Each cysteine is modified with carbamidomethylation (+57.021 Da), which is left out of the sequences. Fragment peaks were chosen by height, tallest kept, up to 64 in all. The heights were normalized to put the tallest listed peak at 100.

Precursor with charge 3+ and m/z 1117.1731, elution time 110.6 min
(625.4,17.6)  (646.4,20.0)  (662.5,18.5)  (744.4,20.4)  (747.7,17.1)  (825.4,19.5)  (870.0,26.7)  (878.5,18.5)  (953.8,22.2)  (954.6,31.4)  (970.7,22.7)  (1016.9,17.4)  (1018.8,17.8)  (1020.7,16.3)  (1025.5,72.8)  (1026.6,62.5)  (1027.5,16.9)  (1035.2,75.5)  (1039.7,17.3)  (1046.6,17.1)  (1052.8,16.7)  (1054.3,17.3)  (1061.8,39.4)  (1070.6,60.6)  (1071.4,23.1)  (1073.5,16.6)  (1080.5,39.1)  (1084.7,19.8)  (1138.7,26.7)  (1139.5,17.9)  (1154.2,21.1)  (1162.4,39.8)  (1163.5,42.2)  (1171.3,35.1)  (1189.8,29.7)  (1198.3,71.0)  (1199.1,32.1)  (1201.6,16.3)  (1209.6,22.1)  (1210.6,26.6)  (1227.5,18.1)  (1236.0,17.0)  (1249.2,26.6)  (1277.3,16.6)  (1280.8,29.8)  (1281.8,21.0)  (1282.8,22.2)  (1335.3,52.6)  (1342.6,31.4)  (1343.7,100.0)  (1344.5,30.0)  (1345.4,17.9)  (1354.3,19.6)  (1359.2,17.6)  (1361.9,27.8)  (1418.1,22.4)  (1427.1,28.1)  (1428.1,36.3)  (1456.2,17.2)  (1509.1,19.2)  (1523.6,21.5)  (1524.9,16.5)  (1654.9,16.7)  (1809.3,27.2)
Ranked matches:
#1 N(deam)YGPEAHEHPDFVMLSNEAAIAESLEYASR as its M+1 isotope 0.40
#2 NYGPEAHEHPDFVMLSN(deam)EAAIAESLEYASR as its M+1 isotope 0.25
#3 N(deam)YGPEAHEHPDFVMLSN(deam)EAAIAESLEYASR 0.15
Deamidation and a 13C precursor both add about 1 Da.
Protein match: Phosphotriesterase-related protein (mhp389, Q600R5)
Location: 29-58
Protein's organism: Mesomycoplasma hyopneumoniae
Measured neutral mass: 3348.497 Da (M+1 peak)
Assigned peaks (top candidate):
m/z 625.4: y5+
m/z 825.4: y7+ +SL
m/z 954.6: y8+ +E
m/z 1025.5: y9+ +A
m/z 1138.7: y10+ +I
m/z 1209.6: y11+ +A
m/z 1280.8: y12+ +A
m/z 870.0: b15++
m/z 970.7: b17++ +SN
m/z 1035.2: b18++ +E
m/z 1070.6: b19++ +A
m/z 1162.4: b21++ +AI
m/z 1198.3: b22++ +A
m/z 1427.1: b26++
m/z 1509.1: b27++ +Y
m/z 1061.8: b19-H2O++
m/z 1281.8: y12+ isotope

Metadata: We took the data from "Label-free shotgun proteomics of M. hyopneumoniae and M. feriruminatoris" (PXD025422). Species listed for the study: Mesomycoplasma hyopneumoniae 232 and Mycoplasma feriruminatoris. Sample details: strain: 232; material: cells; medium: Hayflick medium without glucose with 0.5% sodium pyruvate; time: 48 h growth. Proteins were digested with trypsin. The peptide ions were fragmented by CID; the mass spectrometer was LTQ Orbitrap Velos. Fragments were measured at unit resolution, so match them within 0.5 m/z.